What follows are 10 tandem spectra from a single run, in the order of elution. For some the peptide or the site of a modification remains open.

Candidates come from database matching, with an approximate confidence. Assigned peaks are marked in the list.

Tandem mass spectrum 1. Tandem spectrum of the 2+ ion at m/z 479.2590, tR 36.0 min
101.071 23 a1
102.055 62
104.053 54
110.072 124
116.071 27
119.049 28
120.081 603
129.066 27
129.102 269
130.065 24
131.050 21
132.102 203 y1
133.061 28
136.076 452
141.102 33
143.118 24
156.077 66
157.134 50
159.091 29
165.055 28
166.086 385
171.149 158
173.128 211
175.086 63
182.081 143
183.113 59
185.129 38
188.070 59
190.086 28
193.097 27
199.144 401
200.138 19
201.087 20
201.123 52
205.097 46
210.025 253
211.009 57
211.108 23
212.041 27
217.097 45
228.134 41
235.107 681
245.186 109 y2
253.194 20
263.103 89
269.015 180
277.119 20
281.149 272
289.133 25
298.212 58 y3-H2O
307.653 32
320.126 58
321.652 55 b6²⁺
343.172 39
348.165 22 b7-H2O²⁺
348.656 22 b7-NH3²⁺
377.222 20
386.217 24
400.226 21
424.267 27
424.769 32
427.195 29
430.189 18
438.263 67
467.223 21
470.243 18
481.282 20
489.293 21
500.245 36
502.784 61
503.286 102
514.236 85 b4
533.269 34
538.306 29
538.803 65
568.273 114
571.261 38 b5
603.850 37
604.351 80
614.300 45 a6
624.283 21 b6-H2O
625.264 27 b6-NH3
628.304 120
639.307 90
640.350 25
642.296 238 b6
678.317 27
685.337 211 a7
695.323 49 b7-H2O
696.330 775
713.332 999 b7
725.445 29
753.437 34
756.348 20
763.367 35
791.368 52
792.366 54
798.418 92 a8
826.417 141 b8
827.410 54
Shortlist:
1) QRNDGAAIL [high]
Precursor mass error: -0.5 ppm | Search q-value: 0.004 | Species: Homo sapiens | Residues the ladder does not order: Q1-D4

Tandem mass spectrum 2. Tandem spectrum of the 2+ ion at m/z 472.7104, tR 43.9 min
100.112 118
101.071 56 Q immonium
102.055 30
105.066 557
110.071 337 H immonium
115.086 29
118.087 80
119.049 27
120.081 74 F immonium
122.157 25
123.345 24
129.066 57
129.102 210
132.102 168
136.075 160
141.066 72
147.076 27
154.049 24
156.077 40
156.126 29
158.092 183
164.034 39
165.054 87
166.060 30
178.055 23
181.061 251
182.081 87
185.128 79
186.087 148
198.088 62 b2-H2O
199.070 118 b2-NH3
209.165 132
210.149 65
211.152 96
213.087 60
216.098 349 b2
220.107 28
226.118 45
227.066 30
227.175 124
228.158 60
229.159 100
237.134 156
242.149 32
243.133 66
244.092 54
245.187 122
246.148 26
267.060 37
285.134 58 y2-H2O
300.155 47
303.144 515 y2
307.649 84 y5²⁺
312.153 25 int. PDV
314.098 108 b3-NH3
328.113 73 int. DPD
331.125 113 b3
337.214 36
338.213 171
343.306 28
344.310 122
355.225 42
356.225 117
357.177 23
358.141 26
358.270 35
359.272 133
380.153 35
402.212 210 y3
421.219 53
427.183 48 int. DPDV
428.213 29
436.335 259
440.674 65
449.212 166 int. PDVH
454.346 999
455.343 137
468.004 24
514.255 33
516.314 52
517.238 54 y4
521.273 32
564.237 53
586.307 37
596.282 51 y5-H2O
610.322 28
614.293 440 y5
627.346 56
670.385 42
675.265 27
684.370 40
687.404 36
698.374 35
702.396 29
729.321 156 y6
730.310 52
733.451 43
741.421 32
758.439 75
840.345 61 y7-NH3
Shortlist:
1) SQDPDVHF [high]
Precursor mass error: +2.8 ppm | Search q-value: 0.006 | Species: Homo sapiens | Residues the ladder does not order: S1-Q2, H7-F8

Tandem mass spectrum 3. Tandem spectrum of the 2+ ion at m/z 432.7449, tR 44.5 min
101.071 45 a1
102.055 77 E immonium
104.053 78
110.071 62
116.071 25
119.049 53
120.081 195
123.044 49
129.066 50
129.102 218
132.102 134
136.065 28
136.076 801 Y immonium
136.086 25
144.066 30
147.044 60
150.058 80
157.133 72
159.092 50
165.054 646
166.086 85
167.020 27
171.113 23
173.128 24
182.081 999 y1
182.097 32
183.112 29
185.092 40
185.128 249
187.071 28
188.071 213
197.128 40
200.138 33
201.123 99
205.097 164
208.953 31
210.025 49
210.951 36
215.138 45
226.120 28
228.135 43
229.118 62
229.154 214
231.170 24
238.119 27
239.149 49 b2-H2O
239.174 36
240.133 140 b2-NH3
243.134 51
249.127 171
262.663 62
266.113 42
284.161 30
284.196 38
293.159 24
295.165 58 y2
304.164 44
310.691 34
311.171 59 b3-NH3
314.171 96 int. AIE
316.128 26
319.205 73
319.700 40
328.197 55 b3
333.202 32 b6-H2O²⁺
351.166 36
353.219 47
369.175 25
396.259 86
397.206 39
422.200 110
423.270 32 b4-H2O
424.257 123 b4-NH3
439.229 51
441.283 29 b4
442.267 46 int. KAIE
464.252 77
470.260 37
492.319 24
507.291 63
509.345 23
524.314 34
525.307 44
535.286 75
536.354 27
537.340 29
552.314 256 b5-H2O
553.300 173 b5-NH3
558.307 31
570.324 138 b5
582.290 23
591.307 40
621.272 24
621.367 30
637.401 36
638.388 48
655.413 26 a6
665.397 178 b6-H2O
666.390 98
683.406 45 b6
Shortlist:
1) QKAIEIY [moderate]

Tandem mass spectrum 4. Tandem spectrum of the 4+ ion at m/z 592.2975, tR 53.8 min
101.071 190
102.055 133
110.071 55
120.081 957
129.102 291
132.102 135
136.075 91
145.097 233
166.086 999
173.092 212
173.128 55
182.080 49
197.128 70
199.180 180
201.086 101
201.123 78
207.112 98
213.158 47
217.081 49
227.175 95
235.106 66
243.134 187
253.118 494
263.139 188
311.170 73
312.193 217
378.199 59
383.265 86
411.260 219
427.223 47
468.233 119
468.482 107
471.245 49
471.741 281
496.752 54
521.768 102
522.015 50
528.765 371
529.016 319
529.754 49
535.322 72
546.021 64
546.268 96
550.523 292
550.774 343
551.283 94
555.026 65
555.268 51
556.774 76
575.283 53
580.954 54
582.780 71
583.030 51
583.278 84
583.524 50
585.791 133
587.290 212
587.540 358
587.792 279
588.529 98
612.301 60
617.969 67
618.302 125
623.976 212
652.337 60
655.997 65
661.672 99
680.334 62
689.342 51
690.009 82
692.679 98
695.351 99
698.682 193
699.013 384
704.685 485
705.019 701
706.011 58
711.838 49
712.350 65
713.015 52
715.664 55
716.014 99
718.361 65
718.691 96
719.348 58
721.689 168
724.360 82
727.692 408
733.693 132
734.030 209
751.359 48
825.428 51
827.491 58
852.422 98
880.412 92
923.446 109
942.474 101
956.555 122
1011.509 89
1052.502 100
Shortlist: unidentified

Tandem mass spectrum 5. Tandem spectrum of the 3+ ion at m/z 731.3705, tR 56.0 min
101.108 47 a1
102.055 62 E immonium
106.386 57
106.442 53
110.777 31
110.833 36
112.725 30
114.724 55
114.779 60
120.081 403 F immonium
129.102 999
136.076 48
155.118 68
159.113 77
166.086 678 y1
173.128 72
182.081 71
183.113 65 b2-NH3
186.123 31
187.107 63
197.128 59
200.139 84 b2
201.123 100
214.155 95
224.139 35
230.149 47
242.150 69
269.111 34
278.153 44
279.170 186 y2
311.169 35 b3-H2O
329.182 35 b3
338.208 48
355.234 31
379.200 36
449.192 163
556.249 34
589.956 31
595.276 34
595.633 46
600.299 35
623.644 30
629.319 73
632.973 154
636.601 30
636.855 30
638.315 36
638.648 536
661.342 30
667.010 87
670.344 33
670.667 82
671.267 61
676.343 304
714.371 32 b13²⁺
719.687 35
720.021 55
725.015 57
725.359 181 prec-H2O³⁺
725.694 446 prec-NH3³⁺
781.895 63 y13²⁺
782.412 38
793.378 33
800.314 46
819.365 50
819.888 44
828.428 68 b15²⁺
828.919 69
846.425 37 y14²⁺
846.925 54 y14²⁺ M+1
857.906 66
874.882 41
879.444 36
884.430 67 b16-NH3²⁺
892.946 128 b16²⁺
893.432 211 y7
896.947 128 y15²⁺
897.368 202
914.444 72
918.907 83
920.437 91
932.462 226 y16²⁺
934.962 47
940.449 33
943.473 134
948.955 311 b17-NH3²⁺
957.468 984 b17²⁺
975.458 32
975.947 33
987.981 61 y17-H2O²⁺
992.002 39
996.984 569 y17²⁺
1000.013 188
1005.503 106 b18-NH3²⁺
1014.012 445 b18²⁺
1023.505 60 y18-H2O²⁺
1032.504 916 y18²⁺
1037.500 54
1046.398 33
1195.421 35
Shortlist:
1) KAEATEAARQRSQVEEELF [very high]
Precursor mass error: +1.3 ppm | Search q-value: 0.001 | Species: Homo sapiens | Residues the ladder does not order: A7-S12, V14-E15

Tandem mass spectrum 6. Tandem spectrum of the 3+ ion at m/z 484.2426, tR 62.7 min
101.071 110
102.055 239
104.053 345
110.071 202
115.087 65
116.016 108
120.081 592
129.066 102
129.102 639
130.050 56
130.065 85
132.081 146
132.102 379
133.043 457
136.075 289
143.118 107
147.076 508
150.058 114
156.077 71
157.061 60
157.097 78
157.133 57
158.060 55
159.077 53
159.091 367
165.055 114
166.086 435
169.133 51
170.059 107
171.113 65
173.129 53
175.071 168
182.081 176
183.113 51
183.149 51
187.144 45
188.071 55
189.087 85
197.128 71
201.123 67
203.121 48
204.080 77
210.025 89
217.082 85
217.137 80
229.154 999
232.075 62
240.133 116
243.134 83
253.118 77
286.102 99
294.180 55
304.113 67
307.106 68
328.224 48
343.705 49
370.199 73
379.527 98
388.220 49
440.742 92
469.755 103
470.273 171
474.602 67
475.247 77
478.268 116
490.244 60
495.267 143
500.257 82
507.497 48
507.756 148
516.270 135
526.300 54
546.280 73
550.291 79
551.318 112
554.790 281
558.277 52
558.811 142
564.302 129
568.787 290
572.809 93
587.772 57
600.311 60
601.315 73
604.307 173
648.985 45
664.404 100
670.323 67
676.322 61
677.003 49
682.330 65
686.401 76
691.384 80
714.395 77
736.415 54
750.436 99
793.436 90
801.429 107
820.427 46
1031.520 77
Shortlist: none found

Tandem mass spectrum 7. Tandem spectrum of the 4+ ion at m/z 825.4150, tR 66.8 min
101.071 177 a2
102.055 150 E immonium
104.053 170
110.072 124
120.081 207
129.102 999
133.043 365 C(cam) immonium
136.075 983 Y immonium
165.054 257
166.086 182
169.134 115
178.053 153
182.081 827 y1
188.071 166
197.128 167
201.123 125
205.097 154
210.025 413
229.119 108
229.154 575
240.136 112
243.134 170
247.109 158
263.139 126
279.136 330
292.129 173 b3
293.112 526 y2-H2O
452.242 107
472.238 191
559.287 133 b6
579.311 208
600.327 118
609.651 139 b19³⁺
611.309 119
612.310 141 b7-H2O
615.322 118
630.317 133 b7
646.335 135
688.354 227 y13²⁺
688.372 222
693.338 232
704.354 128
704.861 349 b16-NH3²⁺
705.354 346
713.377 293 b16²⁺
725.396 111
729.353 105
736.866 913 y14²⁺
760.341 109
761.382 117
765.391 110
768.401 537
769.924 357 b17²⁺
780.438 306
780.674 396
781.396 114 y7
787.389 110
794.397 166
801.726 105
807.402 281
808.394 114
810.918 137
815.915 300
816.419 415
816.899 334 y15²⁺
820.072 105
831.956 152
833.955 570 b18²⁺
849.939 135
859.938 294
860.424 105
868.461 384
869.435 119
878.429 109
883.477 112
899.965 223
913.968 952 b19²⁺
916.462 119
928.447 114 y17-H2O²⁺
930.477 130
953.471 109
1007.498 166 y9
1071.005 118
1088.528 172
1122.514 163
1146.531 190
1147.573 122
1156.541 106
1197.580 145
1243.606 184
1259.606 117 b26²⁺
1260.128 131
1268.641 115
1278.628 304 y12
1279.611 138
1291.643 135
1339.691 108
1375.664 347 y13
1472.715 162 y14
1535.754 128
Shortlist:
1) GAYPVAAKARAGGGPTLQC(+57.02)PPPSSPEKAASLEY [high]
Precursor mass error: -4.3 ppm | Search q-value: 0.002 | Species: Homo sapiens | Residues the ladder does not order: G1-Y3, P4-A6, K8-T16, P22-S24, P25-E26, K27-E32

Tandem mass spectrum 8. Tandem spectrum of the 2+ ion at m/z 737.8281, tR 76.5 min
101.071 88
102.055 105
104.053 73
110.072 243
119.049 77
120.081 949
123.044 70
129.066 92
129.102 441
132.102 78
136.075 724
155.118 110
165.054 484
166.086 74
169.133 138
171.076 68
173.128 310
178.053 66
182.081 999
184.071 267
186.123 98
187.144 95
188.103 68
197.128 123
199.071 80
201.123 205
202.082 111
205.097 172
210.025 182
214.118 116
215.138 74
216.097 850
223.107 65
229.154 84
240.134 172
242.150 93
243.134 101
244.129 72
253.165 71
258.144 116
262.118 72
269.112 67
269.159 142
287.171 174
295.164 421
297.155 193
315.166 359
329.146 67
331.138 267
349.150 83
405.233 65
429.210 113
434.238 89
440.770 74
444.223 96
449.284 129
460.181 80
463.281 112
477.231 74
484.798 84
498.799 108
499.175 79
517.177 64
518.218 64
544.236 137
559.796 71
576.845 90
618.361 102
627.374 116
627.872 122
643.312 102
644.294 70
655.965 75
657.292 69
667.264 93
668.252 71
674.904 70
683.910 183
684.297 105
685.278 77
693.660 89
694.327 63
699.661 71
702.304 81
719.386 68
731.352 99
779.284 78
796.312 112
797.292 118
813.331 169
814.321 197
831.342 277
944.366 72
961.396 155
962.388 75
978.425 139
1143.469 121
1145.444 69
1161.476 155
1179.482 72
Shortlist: unknown

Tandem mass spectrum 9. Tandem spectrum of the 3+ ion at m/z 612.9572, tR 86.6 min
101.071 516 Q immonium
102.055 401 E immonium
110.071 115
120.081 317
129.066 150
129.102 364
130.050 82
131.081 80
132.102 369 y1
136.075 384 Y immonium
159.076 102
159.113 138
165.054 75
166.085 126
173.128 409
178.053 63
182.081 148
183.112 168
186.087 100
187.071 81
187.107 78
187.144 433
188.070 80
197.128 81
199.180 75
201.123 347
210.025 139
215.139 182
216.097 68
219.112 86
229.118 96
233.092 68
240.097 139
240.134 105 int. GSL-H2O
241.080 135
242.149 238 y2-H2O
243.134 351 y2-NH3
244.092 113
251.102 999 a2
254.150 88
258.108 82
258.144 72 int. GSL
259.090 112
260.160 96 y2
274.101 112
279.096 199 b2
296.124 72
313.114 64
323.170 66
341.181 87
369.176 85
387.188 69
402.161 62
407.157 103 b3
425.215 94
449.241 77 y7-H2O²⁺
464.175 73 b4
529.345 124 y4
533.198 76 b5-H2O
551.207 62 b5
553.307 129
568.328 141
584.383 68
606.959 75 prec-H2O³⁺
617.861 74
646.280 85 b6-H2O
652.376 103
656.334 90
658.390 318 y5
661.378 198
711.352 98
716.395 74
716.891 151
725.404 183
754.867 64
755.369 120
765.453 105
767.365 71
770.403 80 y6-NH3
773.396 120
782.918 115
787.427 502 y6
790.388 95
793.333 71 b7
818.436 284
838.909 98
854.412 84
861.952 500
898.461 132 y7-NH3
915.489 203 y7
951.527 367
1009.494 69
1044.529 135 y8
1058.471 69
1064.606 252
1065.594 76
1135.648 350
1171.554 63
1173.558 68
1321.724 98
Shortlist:
1) DYQGSLEEQEERIQL [very high]
Precursor mass error: -2.2 ppm | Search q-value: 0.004 | Species: Homo sapiens | Residues the ladder does not order: D1-Y2, L6-E7, R12-I13
Probable second peptide in the scan: ISADQSVALGELVKRSY/3 at m/z 612.67, with 182.081 = y1, 201.123 = b2, 387.188 = b4, 425.215 = y3, 553.307 = y4, 652.376 = y5, 951.527 = y8, 1064.606 = y9, 1135.648 = y10

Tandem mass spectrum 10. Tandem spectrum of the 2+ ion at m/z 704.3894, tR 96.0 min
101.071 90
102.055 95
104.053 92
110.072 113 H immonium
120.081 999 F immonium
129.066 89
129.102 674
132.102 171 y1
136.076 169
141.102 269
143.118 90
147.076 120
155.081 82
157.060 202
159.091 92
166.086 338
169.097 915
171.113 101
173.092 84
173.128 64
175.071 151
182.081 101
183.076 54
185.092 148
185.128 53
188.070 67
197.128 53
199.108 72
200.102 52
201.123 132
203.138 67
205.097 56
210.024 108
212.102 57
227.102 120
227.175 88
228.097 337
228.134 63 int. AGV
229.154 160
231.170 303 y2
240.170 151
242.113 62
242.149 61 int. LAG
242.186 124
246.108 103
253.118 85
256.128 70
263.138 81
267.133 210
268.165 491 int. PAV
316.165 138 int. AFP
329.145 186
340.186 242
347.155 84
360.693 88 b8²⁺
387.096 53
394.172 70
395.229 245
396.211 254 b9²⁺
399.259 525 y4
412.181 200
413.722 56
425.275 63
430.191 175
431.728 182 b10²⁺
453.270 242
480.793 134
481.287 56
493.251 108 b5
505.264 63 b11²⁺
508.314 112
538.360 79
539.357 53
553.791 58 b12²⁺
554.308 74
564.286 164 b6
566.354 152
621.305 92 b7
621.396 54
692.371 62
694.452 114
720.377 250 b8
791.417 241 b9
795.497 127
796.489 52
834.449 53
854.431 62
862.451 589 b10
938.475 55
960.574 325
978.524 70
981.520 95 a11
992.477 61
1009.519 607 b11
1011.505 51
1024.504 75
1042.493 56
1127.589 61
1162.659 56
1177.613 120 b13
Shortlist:
1) GHANLAGVAAFPAVL [very high]
Precursor mass error: -2.0 ppm | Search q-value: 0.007 | Species: Homo sapiens | Residues the ladder does not order: G1-L5

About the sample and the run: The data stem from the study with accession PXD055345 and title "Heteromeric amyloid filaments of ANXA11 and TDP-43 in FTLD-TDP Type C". The sample under study is from Homo sapiens. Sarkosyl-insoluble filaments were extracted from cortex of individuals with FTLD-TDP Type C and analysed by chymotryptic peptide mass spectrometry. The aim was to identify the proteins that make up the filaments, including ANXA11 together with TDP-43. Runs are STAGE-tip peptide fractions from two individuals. Sample details: material: prefrontal cortex, sarkosyl-insoluble filament extract; clinical group: FTLD-TDP type C; extract: sarkosyl-insoluble, chymotrypsin digest; fraction: 1. The protease used was chymotrypsin. Mass spectrometer: Q Exactive Plus. Fragmentation method: HCD.